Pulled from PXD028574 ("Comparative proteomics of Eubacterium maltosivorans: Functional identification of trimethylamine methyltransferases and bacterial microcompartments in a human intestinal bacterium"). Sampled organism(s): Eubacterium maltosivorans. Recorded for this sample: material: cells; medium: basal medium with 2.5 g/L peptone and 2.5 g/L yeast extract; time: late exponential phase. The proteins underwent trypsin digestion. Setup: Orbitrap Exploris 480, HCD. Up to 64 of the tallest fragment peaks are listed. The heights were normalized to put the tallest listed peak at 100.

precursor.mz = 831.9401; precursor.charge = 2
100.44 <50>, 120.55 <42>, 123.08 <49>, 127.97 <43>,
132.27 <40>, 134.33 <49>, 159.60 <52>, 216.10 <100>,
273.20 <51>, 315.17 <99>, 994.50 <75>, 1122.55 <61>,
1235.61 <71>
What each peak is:
994.50	y9
1122.55	y10 +Q
1235.61	y11 +I
216.10	b2 +TN
315.17	b3 +V
Suggested sequence: TNVLIQFNLAEEGSK
Match probability: 90%
Mods: none
Theoretical neutral mass: 1661.8625 Da
Precursor mass error: +1.9 ppm
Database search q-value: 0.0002
Species: Eubacterium maltosivorans
Precursor neutral mass: 1661.866 Da